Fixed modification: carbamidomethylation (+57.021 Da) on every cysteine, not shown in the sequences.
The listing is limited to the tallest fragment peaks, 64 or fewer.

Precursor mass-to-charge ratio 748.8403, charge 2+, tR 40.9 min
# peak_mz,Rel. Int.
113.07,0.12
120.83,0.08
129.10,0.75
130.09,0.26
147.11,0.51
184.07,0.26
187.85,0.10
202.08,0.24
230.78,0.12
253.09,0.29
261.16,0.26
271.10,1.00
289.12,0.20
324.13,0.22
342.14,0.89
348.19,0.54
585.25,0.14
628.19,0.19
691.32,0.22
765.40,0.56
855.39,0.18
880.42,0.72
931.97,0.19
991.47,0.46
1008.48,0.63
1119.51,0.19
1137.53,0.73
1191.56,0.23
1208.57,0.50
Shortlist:
1. [Carbamyl]-GTSAEQDNRFSNK | secure, 99%
Mods: carbamylation on the N-terminus
Formula: C59H93N21O25
Error: +0.6 ppm
Cleavages seen: 9 of 12
From protein: Serine/arginine repetitive matrix protein 1 (SRRM1, Q8IYB3)
Residues: 8-20
Neutral mass: 1495.666 Da
Stretches of unproven order: G1-T2, N8-F10
Ion assignments:
y1: 147.11
y2: 261.16
y3: 348.19
y6: 765.40
y7: 880.42
y8: 1008.48
y9: 1137.53
y10: 1208.57
b2: 202.08
b3: 289.12
y1-H2O: 129.10
y1-NH3: 130.09
y8-NH3: 991.47
y9-H2O: 1119.51
b2-H2O: 184.07
b3-H2O: 271.10
b4-H2O: 342.14

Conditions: The sample material stems from Homo sapiens. Sample details: strain: HEK293T; material: cells; method: Q Exactive, data-dependent MS/MS. The digesting enzyme was trypsin. Peptide fragmentation: HCD.